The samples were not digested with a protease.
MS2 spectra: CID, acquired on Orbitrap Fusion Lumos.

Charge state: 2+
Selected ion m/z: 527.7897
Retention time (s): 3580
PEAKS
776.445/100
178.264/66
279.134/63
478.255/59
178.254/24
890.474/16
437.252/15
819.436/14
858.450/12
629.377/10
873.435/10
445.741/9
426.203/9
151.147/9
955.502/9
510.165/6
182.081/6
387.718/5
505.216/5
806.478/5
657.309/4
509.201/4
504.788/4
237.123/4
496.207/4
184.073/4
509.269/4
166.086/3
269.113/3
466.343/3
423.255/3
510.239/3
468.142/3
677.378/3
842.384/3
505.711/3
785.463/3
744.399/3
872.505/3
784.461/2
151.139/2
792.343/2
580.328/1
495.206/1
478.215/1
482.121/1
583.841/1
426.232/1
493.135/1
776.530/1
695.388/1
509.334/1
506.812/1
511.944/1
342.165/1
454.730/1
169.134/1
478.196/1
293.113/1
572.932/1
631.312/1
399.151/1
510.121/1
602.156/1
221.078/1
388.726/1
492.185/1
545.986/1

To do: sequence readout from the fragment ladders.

Precursor m/z = 527.7897, charge = 2+, neutral mass = 1053.565 Da.

Reading the y ions from the C-terminus, with water plus a proton (19.018) as the start:
y1 182.081: +163.063 = Y
y2 279.134: +97.053 = P
y3 426.203: +147.069 = F
y5 695.388: +269.185 = possibly L/I + R (order not shown)
y6 858.450: +163.062 = Y
y7 955.502: +97.052 = P
Beyond the last y ion, up to the whole peptide (MH+): 99.07 = V

b fragments, read from the N-terminus, starting with one proton (1.007):
b? 629.377: +628.370 = a gap, left open
b? 776.445: +147.068 = F
MH+ less water exceeds the last b ion by 260.12, corresponding to possibly L/I + M(+15.99), or P + Y (order not shown)

The steps fix VPY[269.185]FPY, where a mass stands for residues that they leave open.

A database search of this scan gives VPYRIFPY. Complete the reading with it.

- RI: calculated 269.185, observed 269.185
Total: 1053.565 Da calculated, 1053.565 Da from the precursor.

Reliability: high, 99%
Marked peaks: 169.134 a2, 182.081 y1, 279.134 y2, 388.726 b6^2, 426.203 y3, 437.252 b7^2, 478.255 y7^2, 580.328 int YRIF, 629.377 b5, 677.378 int PYRIF, 695.388 y5, 776.445 b6, 858.450 y6, 955.502 y7